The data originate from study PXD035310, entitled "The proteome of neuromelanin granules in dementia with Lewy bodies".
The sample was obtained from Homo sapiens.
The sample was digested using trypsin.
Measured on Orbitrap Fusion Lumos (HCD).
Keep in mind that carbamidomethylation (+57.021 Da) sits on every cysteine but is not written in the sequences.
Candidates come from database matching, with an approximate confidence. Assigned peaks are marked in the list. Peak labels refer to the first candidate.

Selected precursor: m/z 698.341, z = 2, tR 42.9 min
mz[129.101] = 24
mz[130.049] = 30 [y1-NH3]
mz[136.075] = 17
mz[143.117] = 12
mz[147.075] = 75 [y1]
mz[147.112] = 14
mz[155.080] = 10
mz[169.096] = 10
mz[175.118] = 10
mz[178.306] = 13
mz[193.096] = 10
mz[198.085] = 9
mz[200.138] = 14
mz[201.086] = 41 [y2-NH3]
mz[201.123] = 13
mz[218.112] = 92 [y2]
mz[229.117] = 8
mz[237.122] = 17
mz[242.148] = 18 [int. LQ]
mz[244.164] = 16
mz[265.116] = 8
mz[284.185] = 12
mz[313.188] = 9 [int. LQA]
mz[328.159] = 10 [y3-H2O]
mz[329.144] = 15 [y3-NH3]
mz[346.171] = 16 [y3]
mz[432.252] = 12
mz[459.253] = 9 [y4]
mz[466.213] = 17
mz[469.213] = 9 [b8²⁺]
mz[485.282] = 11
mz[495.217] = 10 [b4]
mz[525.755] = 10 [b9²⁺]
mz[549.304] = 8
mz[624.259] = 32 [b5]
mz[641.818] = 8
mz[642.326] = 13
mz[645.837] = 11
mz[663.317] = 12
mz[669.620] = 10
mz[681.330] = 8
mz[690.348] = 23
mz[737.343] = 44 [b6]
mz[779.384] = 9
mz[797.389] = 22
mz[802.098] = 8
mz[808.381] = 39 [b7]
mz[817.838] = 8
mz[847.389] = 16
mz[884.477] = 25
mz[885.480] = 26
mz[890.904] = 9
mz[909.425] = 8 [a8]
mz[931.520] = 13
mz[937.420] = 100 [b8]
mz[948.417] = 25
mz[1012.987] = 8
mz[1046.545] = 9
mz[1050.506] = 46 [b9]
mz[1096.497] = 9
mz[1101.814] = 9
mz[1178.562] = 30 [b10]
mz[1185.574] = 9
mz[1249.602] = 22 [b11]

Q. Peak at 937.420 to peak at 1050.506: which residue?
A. The residue mass of leucine or isoleucine (L/I) is 113.084, which matches the gap of 113.086.

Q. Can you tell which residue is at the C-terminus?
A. Q, glutamine.

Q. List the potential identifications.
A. VHEEEIAELQAQ
Match probability: 0.99
Other possibilities: -